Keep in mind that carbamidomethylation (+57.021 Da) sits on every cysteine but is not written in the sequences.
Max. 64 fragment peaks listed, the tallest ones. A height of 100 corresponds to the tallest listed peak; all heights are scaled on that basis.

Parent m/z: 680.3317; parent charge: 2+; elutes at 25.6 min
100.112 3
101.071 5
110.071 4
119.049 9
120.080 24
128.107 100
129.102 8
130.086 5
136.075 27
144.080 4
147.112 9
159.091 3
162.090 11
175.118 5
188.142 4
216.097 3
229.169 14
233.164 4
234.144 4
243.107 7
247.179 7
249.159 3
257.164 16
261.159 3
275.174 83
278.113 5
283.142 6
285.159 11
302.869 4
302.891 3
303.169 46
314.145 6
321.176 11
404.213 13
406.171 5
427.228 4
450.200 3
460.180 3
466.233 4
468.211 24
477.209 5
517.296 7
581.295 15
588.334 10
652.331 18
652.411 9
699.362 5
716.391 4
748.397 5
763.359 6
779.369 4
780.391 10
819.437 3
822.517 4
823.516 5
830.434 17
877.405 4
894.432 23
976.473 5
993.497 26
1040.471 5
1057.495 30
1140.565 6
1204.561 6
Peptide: (+42.01)-IFYNQAIM(+15.99)SSK [likely, 80%]
Labelled peaks:
100.112 3 none
101.071 5 Q immonium
110.071 4 none
119.049 9 none
120.080 24 F immonium
128.107 100 a1
129.102 8 y1-H2O
130.086 5 y1-NH3
136.075 27 Y immonium
144.080 4 none
147.112 9 y1
159.091 3 none
162.090 11 none
175.118 5 none
188.142 4 none
216.097 3 none
229.169 14 none
233.164 4 none
234.144 4 y2
243.107 7 internal-NQ
247.179 7 none
249.159 3 none
257.164 16 none
261.159 3 none
275.174 83 a2
278.113 5 internal-YN
283.142 6 none
285.159 11 b2-H2O
302.869 4 none
302.891 3 none
303.169 46 b2
314.145 6 internal-NQA
321.176 11 y3
404.213 13 y4-CH4SO
406.171 5 internal-YNQ
427.228 4 internal-NQAI
450.200 3 y4-H2O
460.180 3 none
466.233 4 b3
468.211 24 y4
477.209 5 internal-YNQA
517.296 7 y5-CH4SO
581.295 15 y5
588.334 10 y6-CH4SO
652.331 18 y6
652.411 9 none
699.362 5 none
716.391 4 y7-CH4SO
748.397 5 none
763.359 6 y7-NH3
779.369 4 b6
780.391 10 y7
819.437 3 none
822.517 4 none
823.516 5 none
830.434 17 y8-CH4SO
877.405 4 y8-NH3
894.432 23 y8
976.473 5 none
993.497 26 y9-CH4SO
1040.471 5 y9-NH3
1057.495 30 y9
1140.565 6 y10-CH4SO
1204.561 6 y10

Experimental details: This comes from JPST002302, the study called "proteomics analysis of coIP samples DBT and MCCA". Material from Mus musculus was analysed. Peptides were produced with trypsin as the protease. Data were collected with HCD fragmentation on Q Exactive.